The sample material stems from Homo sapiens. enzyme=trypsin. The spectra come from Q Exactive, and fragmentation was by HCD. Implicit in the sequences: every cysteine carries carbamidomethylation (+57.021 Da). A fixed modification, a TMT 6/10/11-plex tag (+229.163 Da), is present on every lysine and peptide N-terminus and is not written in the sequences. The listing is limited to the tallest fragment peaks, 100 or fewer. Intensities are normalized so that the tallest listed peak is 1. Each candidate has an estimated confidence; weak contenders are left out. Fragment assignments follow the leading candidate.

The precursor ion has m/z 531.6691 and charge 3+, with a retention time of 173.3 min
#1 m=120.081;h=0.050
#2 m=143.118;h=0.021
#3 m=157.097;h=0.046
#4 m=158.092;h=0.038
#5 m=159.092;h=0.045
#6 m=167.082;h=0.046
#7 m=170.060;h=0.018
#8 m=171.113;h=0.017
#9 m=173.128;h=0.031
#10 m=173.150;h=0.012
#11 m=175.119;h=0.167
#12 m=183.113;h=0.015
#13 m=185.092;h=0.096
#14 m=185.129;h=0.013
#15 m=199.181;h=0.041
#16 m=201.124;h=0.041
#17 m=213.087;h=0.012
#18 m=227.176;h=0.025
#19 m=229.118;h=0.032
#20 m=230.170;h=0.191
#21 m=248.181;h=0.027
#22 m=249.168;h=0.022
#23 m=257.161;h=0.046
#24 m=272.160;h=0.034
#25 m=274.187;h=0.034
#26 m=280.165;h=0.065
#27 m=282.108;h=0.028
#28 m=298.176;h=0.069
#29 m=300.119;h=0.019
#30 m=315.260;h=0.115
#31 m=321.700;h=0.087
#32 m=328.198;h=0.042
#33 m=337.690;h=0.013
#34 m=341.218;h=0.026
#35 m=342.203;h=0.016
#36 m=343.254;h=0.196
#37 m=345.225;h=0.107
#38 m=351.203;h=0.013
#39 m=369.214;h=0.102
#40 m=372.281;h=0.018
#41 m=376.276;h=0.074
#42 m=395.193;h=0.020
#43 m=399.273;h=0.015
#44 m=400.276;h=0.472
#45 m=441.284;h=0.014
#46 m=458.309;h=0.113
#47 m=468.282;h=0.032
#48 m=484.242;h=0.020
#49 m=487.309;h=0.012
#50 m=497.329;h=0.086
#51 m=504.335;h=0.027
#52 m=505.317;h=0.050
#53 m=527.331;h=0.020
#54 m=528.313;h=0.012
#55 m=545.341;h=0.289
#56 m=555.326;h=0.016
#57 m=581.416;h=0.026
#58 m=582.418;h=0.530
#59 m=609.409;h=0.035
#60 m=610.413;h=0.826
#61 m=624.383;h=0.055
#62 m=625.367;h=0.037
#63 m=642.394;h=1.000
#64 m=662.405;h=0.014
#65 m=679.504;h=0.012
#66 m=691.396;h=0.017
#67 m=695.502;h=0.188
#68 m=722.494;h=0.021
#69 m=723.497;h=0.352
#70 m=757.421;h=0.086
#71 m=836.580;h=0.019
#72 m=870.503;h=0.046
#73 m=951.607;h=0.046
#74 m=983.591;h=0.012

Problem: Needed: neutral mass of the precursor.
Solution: 1591.985 Da, which is the difference m/z − 1.00728 multiplied by 3.

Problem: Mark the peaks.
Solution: 642.39 is y6 | 610.41 is b4 | 582.42 is a4 | 400.28 is b2 | 723.50 is b5 | 545.34 is y5 | 343.25 is b1 | 230.17 is intact tag | 695.50 is a5 | 175.12 is y1 | 315.26 is a1 | 458.31 is y4 | 345.23 is y3 | 369.21 is internal PSLA | 185.09 is internal PS | 321.70 is y6²⁺ | 497.33 is b3 | 757.42 is y7 | 298.18 is internal PSL | 280.17 is internal PSL-H2O | 624.38 is y6-H2O | 157.10 is internal PS-CO | 167.08 is internal PS-H2O | 870.50 is y8 | 951.61 is b7 | 257.16 is y2-NH3 | 328.20 is y3-NH3 | 199.18 is internal LL-CO | 201.12 is internal SL | 158.09 is y1-NH3 | 625.37 is y6-NH3 | 274.19 is y2 | 272.16 is internal SLA | 229.12 is internal LD | 468.28 is internal PSLAV | 173.13 is internal SL-CO | 282.11 is internal DPS-H2O | 227.18 is internal LL | 143.12 is internal AV-CO | 527.33 is y5-H2O | 300.12 is internal DPS | 836.58 is b6 | 372.28 is a2 | 171.11 is internal AV | 342.20 is internal LLD | 183.11 is internal SL-H2O | 441.28 is y4-NH3 | 185.13 is internal LA | 528.31 is y5-NH3 | 213.09 is internal DP | 983.59 is y9

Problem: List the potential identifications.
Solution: {"LGPLLLDPSLAVR": "99%"}

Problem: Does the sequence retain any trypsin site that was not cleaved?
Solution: None present.

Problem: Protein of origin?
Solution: HEAT repeat-containing protein 3 (HEATR3, Q7Z4Q2), residues 84 to 96.